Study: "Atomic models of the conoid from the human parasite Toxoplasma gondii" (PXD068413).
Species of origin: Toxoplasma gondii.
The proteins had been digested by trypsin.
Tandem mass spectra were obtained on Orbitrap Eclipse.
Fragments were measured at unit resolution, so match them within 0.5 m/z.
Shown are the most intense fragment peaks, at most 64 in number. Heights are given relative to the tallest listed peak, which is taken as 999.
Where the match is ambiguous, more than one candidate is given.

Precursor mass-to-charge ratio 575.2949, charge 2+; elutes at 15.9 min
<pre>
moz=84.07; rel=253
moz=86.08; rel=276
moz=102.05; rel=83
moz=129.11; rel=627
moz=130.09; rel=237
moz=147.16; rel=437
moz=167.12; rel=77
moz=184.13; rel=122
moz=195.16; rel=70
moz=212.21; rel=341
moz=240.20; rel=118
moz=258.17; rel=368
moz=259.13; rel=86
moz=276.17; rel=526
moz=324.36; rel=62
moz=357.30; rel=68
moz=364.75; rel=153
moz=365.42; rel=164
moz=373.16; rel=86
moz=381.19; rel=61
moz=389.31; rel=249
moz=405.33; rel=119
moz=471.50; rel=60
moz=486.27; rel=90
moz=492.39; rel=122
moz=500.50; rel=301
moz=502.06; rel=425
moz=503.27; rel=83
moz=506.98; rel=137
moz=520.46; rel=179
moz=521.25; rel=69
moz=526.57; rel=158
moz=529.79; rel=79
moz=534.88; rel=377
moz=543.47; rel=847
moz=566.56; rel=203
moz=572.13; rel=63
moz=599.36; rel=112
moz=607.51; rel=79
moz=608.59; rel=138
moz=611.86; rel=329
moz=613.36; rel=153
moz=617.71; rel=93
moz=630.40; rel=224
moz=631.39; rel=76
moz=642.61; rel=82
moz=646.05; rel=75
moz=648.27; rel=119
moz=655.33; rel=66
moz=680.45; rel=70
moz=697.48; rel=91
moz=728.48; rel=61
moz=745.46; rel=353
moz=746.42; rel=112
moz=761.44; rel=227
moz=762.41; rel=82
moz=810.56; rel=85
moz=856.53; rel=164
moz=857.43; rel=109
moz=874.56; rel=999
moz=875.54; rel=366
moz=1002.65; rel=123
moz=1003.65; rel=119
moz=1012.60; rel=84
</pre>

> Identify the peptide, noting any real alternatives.
M(ox)KEDQLLEK
P(correct): 99%

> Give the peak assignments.
147.16 y1 +K | 389.31 y3 +LE | 630.40 y5 +QL | 745.46 y6 +D | 874.56 y7 +E | 1002.65 y8 +K | 502.06 y8²⁺ | 405.33 b3 +M(ox)KE | 648.27 b5 +DQ | 761.44 b6 +L | 381.19 b6²⁺ | 129.11 y1-H2O | 613.36 y5-NH3 | 728.48 y6-NH3 | 258.17 b2-H2O | 276.17 y2 or b2 | 856.53 y7-H2O or b7-H2O | 566.56 p-H2O²⁺ | 86.08 Imm-L/I | 746.42 y6+i | 762.41 b6+i | 875.54 y7+i

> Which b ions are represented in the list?
b3, b5 and b6.

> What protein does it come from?
Apicomplexan specific, related protein (TGME49_223790, S8G5H2), residues 1 to 9.

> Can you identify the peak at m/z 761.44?
The ion b6 accounts for m/z 761.44: the first 6 residues (MKEDQL), charge 1+.

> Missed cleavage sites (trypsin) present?
Count: 1. Location: after K2.